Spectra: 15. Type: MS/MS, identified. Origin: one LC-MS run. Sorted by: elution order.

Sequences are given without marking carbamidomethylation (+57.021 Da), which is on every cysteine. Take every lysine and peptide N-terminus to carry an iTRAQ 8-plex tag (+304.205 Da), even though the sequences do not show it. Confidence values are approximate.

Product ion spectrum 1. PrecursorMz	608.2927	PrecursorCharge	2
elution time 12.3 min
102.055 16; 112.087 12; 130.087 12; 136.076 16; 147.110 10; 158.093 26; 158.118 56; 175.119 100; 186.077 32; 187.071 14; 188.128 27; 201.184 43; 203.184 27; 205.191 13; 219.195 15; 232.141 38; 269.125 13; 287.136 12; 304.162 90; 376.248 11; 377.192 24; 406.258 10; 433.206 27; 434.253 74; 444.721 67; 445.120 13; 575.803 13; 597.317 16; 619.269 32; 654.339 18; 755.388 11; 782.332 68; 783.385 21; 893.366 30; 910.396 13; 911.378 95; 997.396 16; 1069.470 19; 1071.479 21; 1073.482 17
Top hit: EYGEEER, probability 0.99
Modifications: only the fixed ones
Monoisotopic mass: 1214.5722 Da
Error: -1.1 ppm
Observed mass: 1214.571 Da
Annotation: 102.055 (Imm-E); 112.087 (Imm-R-NH3); 136.076 (Imm-Y); 158.093 (y1-NH3); 175.119 (y1); 187.071 (internal-GE); 287.136 (y2-NH3); 304.162 (y2); 406.258 (a1); 433.206 (y3); 434.253 (b1); 597.317 (b2); 619.269 (y5); 654.339 (b3); 755.388 (a4); 782.332 (y6); 783.385 (b4)

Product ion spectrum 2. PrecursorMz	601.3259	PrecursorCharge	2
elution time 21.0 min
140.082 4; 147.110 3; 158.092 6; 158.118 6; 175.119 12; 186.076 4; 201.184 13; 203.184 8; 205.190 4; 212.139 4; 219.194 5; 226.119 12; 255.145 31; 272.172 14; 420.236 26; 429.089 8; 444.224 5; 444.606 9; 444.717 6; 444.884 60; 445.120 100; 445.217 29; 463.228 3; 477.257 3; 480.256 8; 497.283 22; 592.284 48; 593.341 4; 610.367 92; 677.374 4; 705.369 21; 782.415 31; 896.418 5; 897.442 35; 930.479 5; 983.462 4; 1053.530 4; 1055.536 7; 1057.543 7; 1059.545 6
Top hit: DGDLPQPR, probability 0.99
Modifications: only the fixed ones
Monoisotopic mass: 1200.6406 Da
Error: -2.8 ppm
Observed mass: 1200.637 Da
Annotation: 158.092 (y1-NH3); 175.119 (y1); 226.119 (internal-PQ); 255.145 (y2-NH3); 272.172 (y2); 420.236 (b1); 477.257 (b2); 480.256 (y4-NH3); 497.283 (y4); 592.284 (b3); 593.341 (y5-NH3); 610.367 (y5); 677.374 (a4); 705.369 (b4); 782.415 (y7); 930.479 (b6)

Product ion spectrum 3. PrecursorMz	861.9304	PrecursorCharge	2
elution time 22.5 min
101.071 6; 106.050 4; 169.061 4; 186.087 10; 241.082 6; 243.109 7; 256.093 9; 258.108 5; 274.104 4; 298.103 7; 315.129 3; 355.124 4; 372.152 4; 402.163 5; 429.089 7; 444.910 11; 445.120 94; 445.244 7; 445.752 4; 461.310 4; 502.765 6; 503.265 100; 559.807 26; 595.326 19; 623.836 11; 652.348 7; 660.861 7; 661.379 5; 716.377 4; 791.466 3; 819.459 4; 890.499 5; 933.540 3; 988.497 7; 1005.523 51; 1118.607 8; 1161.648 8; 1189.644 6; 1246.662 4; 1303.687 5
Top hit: RAESAADLAGGQEGS, probability 0.99
Modifications: only the fixed ones
Monoisotopic mass: 1721.8487 Da
Error: -1.4 ppm
Observed mass: 1721.846 Da
Annotation: 101.071 (Imm-Q); 106.050 (y1); 186.087 (internal-GQ); 243.109 (internal-GGQ); 258.108 (internal-QE); 274.104 (y3-H2O); 315.129 (internal-GQE); 372.152 (internal-GGQE); 402.163 (y4-H2O); 461.310 (b1); 503.265 (b7++); 559.807 (b8++); 595.326 (b9++); 623.836 (b10++); 652.348 (b11++); 716.377 (b12++); 791.466 (a5); 819.459 (b5); 890.499 (b6); 988.497 (b7-NH3); 1005.523 (b7); 1118.607 (b8); 1161.648 (a9); 1189.644 (b9); 1246.662 (b10); 1303.687 (b11)

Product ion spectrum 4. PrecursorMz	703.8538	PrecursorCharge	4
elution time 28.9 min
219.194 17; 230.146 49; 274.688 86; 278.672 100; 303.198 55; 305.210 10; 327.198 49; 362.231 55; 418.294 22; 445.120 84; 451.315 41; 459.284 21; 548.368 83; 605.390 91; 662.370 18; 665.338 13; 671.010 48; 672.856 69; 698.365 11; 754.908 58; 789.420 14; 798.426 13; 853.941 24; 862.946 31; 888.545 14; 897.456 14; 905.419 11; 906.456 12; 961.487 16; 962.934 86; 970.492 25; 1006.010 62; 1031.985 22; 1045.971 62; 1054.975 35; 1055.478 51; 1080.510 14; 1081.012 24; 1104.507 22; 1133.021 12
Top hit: GPPPPPGDENREM[Oxidation]DDPSVGPK, probability 0.98
Modifications: oxidation on M13
Monoisotopic mass: 2811.3959 Da
Error: -3.5 ppm
Observed mass: 2811.386 Da
Annotation: 274.688 (y2++); 303.198 (y3++); 305.210 (cleaved tag); 362.231 (b1); 451.315 (y1); 459.284 (b2); 548.368 (y2); 605.390 (y3); 888.545 (y6); 905.419 (b14++); 962.934 (b15++); 1031.985 (y16++); 1045.971 (b17-H2O++); 1054.975 (b17++); 1055.478 (b17++ M+1); 1080.510 (y17++); 1081.012 (y17++ M+1); 1104.507 (b18++); 1133.021 (b19++)

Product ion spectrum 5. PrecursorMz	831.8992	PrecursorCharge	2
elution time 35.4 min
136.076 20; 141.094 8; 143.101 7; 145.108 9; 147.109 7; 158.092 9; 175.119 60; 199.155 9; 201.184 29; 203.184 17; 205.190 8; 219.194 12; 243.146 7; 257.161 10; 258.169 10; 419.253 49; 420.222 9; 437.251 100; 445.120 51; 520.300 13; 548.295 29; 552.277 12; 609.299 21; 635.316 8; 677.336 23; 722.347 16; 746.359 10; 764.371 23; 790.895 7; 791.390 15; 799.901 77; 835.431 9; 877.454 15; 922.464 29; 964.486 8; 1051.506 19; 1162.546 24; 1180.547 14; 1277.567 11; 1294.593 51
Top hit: NEESLSM[Oxidation]DYVR, probability 0.99
Modifications: oxidation on M7
Monoisotopic mass: 1661.7874 Da
Error: -2.1 ppm
Observed mass: 1661.784 Da
Annotation: 136.076 (Imm-Y); 158.092 (y1-NH3); 175.119 (y1); 257.161 (y2-NH3); 419.253 (b1); 420.222 (y3-NH3); 437.251 (y3); 520.300 (a2); 548.295 (b2); 552.277 (y4); 635.316 (y5-CH4SO); 677.336 (b3); 722.347 (y6-CH4SO); 746.359 (b4-H2O); 764.371 (b4); 799.901 (prec-CH4SO++); 835.431 (y7-CH4SO); 877.454 (b5); 922.464 (y8-CH4SO); 964.486 (b6); 1051.506 (y9-CH4SO); 1162.546 (b8-CH4SO); 1180.547 (y10-CH4SO)

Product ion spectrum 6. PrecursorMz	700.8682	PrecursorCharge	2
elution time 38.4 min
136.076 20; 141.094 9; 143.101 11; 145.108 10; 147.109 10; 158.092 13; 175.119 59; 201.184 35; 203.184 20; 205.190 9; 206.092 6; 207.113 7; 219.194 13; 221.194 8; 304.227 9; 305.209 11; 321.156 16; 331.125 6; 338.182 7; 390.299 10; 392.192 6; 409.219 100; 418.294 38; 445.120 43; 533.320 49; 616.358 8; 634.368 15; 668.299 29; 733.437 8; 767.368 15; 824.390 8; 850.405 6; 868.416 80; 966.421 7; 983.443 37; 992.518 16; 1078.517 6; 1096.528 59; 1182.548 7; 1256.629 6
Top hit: LDTVGSDAYR, probability 0.99
Modifications: only the fixed ones
Monoisotopic mass: 1399.7250 Da
Error: -2.3 ppm
Observed mass: 1399.722 Da
Annotation: 136.076 (Imm-Y); 158.092 (y1-NH3); 175.119 (y1); 305.209 (cleaved tag); 321.156 (y2-NH3); 331.125 (internal-GSDA); 338.182 (y2); 390.299 (a1); 392.192 (y3-NH3); 409.219 (y3); 418.294 (b1); 533.320 (b2); 616.358 (b3-H2O); 634.368 (b3); 668.299 (y6); 733.437 (b4); 767.368 (y7); 850.405 (y8-H2O); 868.416 (y8); 966.421 (y9-NH3); 983.443 (y9); 992.518 (b7)

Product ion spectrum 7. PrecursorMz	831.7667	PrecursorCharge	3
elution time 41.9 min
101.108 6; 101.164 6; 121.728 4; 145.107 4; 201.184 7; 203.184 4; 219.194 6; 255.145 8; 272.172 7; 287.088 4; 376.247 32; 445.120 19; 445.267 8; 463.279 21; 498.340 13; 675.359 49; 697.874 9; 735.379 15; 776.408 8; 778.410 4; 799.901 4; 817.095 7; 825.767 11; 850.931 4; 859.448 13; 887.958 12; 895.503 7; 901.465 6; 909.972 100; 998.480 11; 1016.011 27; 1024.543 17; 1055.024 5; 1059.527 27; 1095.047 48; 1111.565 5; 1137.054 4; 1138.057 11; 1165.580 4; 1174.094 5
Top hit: ASPDTPPERVDENGPELLPR, probability 0.99
Modifications: only the fixed ones
Monoisotopic mass: 2492.2814 Da
Error: -1.2 ppm
Observed mass: 2492.278 Da
Annotation: 255.145 (y2-NH3); 272.172 (y2); 376.247 (b1); 445.267 (b2-H2O); 463.279 (b2); 498.340 (y4); 675.359 (b4); 697.874 (y12++); 735.379 (b11++); 776.408 (b5); 799.901 (b12++); 825.767 (prec-H2O+++); 850.931 (y15-NH3++); 859.448 (y15++); 895.503 (y8); 901.465 (y16-NH3++); 909.972 (y16++); 998.480 (b16++); 1016.011 (y18++); 1024.543 (y9); 1055.024 (b17++); 1059.527 (y19++); 1111.565 (b18++)

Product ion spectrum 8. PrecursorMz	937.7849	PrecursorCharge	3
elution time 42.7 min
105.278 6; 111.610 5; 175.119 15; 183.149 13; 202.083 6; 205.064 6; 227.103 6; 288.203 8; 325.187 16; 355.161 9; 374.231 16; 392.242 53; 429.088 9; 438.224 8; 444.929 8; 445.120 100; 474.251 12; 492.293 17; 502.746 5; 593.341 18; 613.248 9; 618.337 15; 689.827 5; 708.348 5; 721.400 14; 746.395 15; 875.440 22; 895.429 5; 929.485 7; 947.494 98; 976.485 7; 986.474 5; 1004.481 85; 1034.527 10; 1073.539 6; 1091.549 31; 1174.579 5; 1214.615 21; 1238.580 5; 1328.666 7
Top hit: SPEQEEPINSGTM[Oxidation]GSPEQTGFIR, probability 0.99
Modifications: oxidation on M13
Monoisotopic mass: 2810.3336 Da
Error: -0.2 ppm
Observed mass: 2810.333 Da
Annotation: 175.119 (y1); 202.083 (internal-NS); 205.064 (internal-M[Oxidation]G); 227.103 (internal-PE); 288.203 (y2); 325.187 (internal-PIN); 355.161 (internal-PEQ); 392.242 (b1); 474.251 (y8++); 492.293 (y4); 593.341 (y5); 613.248 (internal-PEQEE); 618.337 (b3); 689.827 (y13-H2O++); 721.400 (y6); 746.395 (b4); 875.440 (b5); 895.429 (y17-H2O++); 929.485 (y8-H2O); 947.494 (y8); 976.485 (a6); 986.474 (b6-H2O); 1004.481 (b6); 1034.527 (y9); 1073.539 (y10-H2O); 1091.549 (y10); 1174.579 (y11-CH4SO); 1214.615 (b8); 1238.580 (y11); 1328.666 (b9)

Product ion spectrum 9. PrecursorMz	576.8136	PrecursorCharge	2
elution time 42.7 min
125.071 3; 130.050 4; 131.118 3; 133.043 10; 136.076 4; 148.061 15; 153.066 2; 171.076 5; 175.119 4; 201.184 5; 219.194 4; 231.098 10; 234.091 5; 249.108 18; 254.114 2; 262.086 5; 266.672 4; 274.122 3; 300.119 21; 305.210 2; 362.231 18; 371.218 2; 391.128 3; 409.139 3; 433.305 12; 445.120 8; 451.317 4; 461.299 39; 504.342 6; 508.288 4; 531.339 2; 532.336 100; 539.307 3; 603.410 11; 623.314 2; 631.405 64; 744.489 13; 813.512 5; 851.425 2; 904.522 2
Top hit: GVAVLCTE, probability 0.99
Modifications: only the fixed ones
Monoisotopic mass: 1151.6163 Da
Error: -3.2 ppm
Observed mass: 1151.613 Da
Annotation: 130.050 (y1-H2O); 133.043 (Imm-C(cam)); 148.061 (y1); 231.098 (y2-H2O); 234.091 (internal-CT-CO); 249.108 (y2); 262.086 (internal-CT); 274.122 (internal-LC); 305.210 (cleaved tag); 362.231 (b1); 391.128 (y3-H2O); 409.139 (y3); 433.305 (a2); 461.299 (b2); 504.342 (a3); 532.336 (b3); 603.410 (a4); 631.405 (b4); 744.489 (b5); 904.522 (b6)

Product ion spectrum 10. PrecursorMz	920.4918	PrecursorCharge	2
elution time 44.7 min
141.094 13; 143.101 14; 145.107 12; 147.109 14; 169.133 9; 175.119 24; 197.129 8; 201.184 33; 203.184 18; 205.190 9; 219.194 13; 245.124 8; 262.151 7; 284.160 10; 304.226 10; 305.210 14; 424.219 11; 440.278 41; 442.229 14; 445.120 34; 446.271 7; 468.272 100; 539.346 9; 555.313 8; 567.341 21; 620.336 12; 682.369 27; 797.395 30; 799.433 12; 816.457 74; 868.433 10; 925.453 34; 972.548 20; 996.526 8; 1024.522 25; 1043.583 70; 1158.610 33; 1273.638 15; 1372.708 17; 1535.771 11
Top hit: YVDDAGVPVSSAISR, probability 0.99
Modifications: only the fixed ones
Monoisotopic mass: 1838.9681 Da
Error: +0.5 ppm
Observed mass: 1838.969 Da
Annotation: 169.133 (internal-VP-CO); 175.119 (y1); 197.129 (internal-VP); 245.124 (y2-NH3); 262.151 (y2); 284.160 (internal-PVS); 305.210 (cleaved tag); 440.278 (a1); 442.229 (internal-PVSSA); 446.271 (y4); 468.272 (b1); 539.346 (a2); 555.313 (internal-PVSSAI); 567.341 (b2); 620.336 (y6); 682.369 (b3); 797.395 (b4); 799.433 (y8-NH3); 816.457 (y8); 868.433 (b5); 925.453 (b6); 972.548 (y10); 996.526 (a7); 1024.522 (b7); 1043.583 (y11); 1158.610 (y12); 1273.638 (y13); 1372.708 (y14)

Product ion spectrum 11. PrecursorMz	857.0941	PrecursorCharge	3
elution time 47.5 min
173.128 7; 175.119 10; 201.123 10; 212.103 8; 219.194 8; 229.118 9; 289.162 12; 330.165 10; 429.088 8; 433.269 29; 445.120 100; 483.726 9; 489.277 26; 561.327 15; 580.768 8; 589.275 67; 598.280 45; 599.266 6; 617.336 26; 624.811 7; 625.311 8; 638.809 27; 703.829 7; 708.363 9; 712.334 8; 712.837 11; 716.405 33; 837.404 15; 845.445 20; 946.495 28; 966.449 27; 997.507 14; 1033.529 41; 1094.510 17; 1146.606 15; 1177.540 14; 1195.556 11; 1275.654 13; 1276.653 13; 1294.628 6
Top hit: QQM[Oxidation]EEQTVELSTEVQSLNR, probability 0.99
Modifications: oxidation on M3
Monoisotopic mass: 2568.2644 Da
Error: -1.5 ppm
Observed mass: 2568.260 Da
Annotation: 173.128 (internal-TV-CO); 175.119 (y1); 201.123 (internal-TV); 229.118 (internal-VE); 289.162 (y2); 330.165 (internal-TVE); 433.269 (b1); 489.277 (y4); 561.327 (b2); 617.336 (y5); 708.363 (b3); 716.405 (y6); 837.404 (b4); 845.445 (y7); 946.495 (y8); 966.449 (b5); 1033.529 (y9); 1094.510 (b6); 1146.606 (y10); 1177.540 (b7-H2O); 1195.556 (b7); 1275.654 (y11); 1276.653 (y11 M+1); 1294.628 (b8)

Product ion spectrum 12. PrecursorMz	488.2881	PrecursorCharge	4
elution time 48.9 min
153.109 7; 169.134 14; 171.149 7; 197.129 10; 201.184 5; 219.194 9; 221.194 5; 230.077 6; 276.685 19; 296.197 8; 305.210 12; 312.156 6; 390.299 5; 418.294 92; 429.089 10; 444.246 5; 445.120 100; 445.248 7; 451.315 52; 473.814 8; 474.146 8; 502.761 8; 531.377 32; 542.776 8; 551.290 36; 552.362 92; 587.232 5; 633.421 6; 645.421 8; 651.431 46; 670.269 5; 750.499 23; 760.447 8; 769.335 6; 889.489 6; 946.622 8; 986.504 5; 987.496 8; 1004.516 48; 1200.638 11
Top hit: LLNDEDPVVVTK, probability 0.99
Modifications: only the fixed ones
Monoisotopic mass: 1949.1295 Da
Error: -3.2 ppm
Observed mass: 1949.123 Da
Annotation: 169.134 (internal-PV-CO); 197.129 (internal-PV); 230.077 (internal-ND); 276.685 (y2++); 296.197 (internal-PVV); 305.210 (cleaved tag); 312.156 (internal-DPV); 390.299 (a1); 418.294 (b1); 451.315 (y1); 473.814 (y6++); 474.146 (internal-NDED); 531.377 (b2); 552.362 (y2); 633.421 (y3-H2O); 645.421 (b3); 651.431 (y3); 750.499 (y4); 760.447 (b4); 889.489 (b5); 946.622 (y6); 986.504 (b6-H2O); 987.496 (b6-NH3); 1004.516 (b6); 1200.638 (b8)

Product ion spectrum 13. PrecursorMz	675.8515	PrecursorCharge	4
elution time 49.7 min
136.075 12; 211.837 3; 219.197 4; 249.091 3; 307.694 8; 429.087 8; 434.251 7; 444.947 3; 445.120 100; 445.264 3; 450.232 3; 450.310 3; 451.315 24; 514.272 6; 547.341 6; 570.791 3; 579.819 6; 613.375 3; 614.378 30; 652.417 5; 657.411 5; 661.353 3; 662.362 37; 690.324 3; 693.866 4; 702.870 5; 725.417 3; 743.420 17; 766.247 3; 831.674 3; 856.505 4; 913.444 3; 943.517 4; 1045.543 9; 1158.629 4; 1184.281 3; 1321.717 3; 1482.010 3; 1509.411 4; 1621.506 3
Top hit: EIDPGTQLYTM[Oxidation]TSSLEYK, probability 0.99
Modifications: oxidation on M11
Monoisotopic mass: 2699.3825 Da
Error: -2.1 ppm
Observed mass: 2699.377 Da
Annotation: 136.075 (Imm-Y); 249.091 (internal-TM[Oxidation]); 307.694 (y2++); 434.251 (b1); 451.315 (y1); 547.341 (b2); 614.378 (y2); 662.362 (b3); 725.417 (y3-H2O); 743.420 (y3); 856.505 (y4); 943.517 (y5); 1045.543 (b7); 1158.629 (b8)

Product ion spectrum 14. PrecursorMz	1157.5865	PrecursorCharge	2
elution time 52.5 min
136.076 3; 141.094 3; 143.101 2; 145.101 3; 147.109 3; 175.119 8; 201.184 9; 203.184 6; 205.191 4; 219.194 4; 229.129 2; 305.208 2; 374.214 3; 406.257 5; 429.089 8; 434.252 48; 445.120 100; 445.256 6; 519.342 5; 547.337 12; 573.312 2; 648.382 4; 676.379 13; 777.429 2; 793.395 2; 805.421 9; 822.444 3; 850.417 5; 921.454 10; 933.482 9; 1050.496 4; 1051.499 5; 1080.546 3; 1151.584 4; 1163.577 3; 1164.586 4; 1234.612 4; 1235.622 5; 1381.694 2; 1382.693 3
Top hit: ELEEQFALEAGGYQAGAAR, probability 0.99
Modifications: only the fixed ones
Monoisotopic mass: 2313.1544 Da
Error: +1.8 ppm
Observed mass: 2313.158 Da
Annotation: 136.076 (Imm-Y); 175.119 (y1); 229.129 (y2-NH3); 305.208 (cleaved tag); 374.214 (y4); 406.257 (a1); 434.252 (b1); 445.256 (y5); 519.342 (a2); 547.337 (b2); 573.312 (y6); 648.382 (a3); 676.379 (b3); 777.429 (a4); 793.395 (y8); 805.421 (b4); 850.417 (y9); 921.454 (y10); 933.482 (b5); 1050.496 (y11); 1051.499 (y11 M+1); 1080.546 (b6); 1151.584 (b7); 1163.577 (y12); 1164.586 (y12 M+1); 1234.612 (y13); 1235.622 (y13 M+1); 1381.694 (y14); 1382.693 (y14 M+1)

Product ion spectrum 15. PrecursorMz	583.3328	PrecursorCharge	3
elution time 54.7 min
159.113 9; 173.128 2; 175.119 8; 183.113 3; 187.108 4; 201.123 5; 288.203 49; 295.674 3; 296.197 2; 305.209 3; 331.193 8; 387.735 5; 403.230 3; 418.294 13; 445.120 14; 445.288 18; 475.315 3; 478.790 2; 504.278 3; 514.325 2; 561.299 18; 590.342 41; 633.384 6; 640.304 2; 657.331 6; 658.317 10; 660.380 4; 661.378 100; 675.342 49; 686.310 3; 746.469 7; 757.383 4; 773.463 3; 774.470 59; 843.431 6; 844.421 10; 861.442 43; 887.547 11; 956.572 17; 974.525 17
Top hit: LGDAILSVNGTDLR, probability 0.99
Modifications: only the fixed ones
Monoisotopic mass: 1746.9783 Da
Error: -1.0 ppm
Observed mass: 1746.977 Da
Annotation: 159.113 (internal-SV-CO); 173.128 (internal-LS-CO); 175.119 (y1); 183.113 (internal-LS-H2O); 187.108 (internal-SV); 201.123 (internal-LS); 288.203 (y2); 305.209 (cleaved tag); 403.230 (y3); 418.294 (b1); 475.315 (b2); 504.278 (y4); 561.299 (y5); 590.342 (b3); 633.384 (a4); 657.331 (y6-H2O); 658.317 (y6-NH3); 661.378 (b4); 675.342 (y6); 746.469 (a5); 757.383 (y7-NH3); 774.470 (b5); 843.431 (y8-H2O); 844.421 (y8-NH3); 861.442 (y8); 887.547 (b6); 956.572 (b7-H2O); 974.525 (y9)

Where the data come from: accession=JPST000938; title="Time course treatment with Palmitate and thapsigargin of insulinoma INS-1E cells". Organism of origin: Rattus rattus. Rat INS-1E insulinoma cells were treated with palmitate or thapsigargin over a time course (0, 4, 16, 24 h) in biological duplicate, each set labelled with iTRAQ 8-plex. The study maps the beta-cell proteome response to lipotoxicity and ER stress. Conditions of this sample: material: INS-1E insulinoma cells; strain: INS-1E. Proteins were subjected to digestion with trypsin. Instrument: LTQ Orbitrap Velos, HCD.